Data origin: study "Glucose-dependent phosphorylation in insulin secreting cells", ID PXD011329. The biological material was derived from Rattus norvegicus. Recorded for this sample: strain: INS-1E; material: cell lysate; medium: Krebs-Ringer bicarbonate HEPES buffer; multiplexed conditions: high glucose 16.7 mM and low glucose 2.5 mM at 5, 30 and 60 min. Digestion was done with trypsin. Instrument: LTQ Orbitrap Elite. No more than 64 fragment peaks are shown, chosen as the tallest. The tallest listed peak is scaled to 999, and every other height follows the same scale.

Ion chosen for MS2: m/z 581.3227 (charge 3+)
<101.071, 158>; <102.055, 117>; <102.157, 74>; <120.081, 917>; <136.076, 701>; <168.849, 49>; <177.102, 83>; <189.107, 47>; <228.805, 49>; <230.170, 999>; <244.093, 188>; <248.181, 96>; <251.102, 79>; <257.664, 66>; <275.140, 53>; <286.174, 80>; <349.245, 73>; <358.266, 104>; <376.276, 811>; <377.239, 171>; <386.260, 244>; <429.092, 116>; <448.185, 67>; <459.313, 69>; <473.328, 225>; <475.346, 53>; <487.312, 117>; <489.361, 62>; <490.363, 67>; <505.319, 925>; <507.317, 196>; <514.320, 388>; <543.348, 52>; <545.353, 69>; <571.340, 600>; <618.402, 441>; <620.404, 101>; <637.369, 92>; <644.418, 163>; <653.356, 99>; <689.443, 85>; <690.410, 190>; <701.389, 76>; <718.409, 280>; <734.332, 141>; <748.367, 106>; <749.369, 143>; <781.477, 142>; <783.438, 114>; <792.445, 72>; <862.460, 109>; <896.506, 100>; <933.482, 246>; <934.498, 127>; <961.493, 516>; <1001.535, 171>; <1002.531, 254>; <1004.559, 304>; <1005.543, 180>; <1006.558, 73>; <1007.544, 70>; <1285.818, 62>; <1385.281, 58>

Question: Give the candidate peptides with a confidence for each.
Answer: [TMT6plex]-GVQGFQDYIEK[TMT6plex] (confidence 99%)

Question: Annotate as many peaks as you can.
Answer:
  376.276 y(1)
  505.319 y(2)
  618.402 y(3)
  386.260 b(2)
  514.320 b(3)
  571.340 b(4)
  718.409 b(5)
  961.493 b(7)
  487.312 y(2)-H2O
  358.266 a(2)
  543.348 a(4)
  690.410 a(5)
  244.093 internal QD
  448.185 internal GFQD
  101.071 imm(Q)
  102.055 imm(E)
  120.081 imm(F)
  136.076 imm(Y)
  230.170 intact tag

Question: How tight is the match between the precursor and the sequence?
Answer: The calculated m/z equals 581.3224; accordingly, the error equals +0.6 ppm.

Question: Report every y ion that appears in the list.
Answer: y1, y2 and y3.

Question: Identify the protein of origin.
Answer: Family with sequence similarity 120 member A (Fam120a, D4AB03), residues 2 to 12.

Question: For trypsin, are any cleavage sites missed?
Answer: Zero missed sites.